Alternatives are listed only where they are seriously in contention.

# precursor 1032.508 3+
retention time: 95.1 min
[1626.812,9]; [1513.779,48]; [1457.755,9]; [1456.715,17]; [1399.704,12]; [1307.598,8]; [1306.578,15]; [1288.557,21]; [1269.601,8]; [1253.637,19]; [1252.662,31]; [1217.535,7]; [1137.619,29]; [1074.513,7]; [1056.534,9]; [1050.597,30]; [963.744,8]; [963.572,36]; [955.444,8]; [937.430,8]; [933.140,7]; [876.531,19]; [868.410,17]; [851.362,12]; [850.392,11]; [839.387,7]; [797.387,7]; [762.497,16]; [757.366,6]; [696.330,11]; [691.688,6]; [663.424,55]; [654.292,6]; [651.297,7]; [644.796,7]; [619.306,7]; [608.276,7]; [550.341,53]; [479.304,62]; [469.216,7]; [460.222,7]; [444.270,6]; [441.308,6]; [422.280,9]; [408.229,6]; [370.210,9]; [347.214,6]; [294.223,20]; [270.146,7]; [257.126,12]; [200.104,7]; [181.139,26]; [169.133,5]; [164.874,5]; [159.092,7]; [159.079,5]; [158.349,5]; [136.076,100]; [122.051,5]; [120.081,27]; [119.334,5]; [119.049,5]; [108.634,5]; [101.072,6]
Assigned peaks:
101.07 imm Q
120.08 imm F
136.08 imm Y
181.14 y1
200.10 b2
257.13 b3
294.22 y2
370.21 int(LAGQ)
422.28 y3
479.30 y4
550.34 y5
663.42 y6
696.33 b8
762.50 y7
797.39 b9
850.39 b10-H2O
868.41 b10
876.53 y8
937.43 b11-H2O
955.44 b11
963.57 y9
1050.60 y10
1137.62 y11
1252.66 y12
1288.56 b14-H2O
1306.58 b14
1399.70 y13
1513.78 y15
Candidates:
- AQGPDGGLTASTYSYLGGFDSSSNVLAGQLR(+6.02) - 99%
Calculated monoisotopic mass: 3094.4939 Da
Backbone bonds with an ion: 21 of 30
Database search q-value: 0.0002
Protein's organism: Homo sapiens
Precursor neutral mass: 3094.502 Da

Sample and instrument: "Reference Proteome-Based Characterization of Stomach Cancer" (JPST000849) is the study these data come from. Material from Homo sapiens was analysed. Experimental condition: strain: SNU-1; material: cells; health: stomach cancer; fraction: fraction 7. The protease used was trypsin. MS2 spectra: HCD, acquired on Q Exactive.